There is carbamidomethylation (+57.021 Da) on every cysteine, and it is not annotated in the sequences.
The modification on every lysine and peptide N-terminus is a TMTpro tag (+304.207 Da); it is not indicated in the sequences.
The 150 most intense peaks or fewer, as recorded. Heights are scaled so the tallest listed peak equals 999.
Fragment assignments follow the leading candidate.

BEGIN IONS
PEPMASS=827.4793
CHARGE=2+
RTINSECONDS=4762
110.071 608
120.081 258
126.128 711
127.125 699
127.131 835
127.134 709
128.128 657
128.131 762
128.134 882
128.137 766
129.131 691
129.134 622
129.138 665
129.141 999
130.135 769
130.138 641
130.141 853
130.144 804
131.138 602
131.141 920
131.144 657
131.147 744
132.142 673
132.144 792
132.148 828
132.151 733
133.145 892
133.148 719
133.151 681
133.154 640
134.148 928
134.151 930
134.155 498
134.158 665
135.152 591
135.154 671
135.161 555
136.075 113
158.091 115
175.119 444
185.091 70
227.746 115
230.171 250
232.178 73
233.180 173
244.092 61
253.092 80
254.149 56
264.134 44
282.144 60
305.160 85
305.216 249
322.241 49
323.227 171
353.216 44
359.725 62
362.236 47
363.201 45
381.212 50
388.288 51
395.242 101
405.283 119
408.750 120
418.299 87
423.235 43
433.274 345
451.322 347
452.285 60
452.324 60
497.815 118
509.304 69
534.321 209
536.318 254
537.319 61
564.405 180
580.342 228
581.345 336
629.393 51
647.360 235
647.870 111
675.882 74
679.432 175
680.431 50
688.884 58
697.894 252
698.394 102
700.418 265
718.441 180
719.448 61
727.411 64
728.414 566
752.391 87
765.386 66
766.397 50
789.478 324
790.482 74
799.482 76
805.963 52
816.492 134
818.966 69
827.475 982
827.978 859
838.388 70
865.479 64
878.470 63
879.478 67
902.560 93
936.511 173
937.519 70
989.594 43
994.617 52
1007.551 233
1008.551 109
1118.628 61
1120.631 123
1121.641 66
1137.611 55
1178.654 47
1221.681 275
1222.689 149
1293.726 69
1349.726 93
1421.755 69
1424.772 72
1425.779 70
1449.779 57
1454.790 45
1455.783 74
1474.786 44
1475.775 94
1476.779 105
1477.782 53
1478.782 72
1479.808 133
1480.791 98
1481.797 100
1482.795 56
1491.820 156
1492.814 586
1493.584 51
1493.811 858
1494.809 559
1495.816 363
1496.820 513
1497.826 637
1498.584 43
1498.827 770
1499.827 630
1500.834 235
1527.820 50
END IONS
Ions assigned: 120.081: imm(F), 126.128: reporter ion, 127.125: reporter ion, 127.131: reporter ion, 127.134: reporter ion, 128.128: reporter ion, 128.131: reporter ion, 128.134: reporter ion, 128.137: reporter ion, 129.131: reporter ion, 129.134: reporter ion, 129.138: reporter ion, 129.141: reporter ion, 130.135: reporter ion, 130.138: reporter ion, 130.141: reporter ion, 130.144: reporter ion, 131.138: reporter ion, 131.141: reporter ion, 131.144: reporter ion, 131.147: reporter ion, 132.142: reporter ion, 132.144: reporter ion, 132.148: reporter ion, 132.151: reporter ion, 133.145: reporter ion, 133.148: reporter ion, 133.151: reporter ion, 133.154: reporter ion, 134.148: reporter ion, 134.151: reporter ion, 134.155: reporter ion, 134.158: reporter ion, 135.152: reporter ion, 135.154: reporter ion, 135.161: reporter ion, 158.091: y1-NH3, 175.119: y1, 305.160: y2-NH3, 305.216: cleaved tag, 405.283: a1, 423.235: y3, 433.274: b1, 534.321: b2, 536.318: y4, 537.319: y4 M+1, 629.393: b3-H2O, 718.441: b4, 719.448: b4 M+1, 752.391: y6, 789.478: b5, 790.482: b5 M+1, 818.966: precursor-NH3++, 827.475: precursor++, 827.978: precursor++ M+1, 865.479: y7, 902.560: b6, 936.511: y8, 937.519: y8 M+1, 989.594: b7, 1007.551: y9, 1008.551: y9 M+1, 1118.628: b8, 1120.631: y10, 1121.641: y10 M+1, 1221.681: y11, 1222.689: y11 M+1
Top hit: QTIAAISELTFR, high, 99%
Mods: only the fixed ones | Mass error: +1.1 ppm | Bond coverage: 10 of 11 | From protein: Centromere protein S (CENPS, Q8N2Z9) | Residues the ladder does not order: T10-F11

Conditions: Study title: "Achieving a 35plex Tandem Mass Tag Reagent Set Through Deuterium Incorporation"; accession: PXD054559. Source organism: Homo sapiens. Digested with trypsin. Method used for fragmentation: HCD.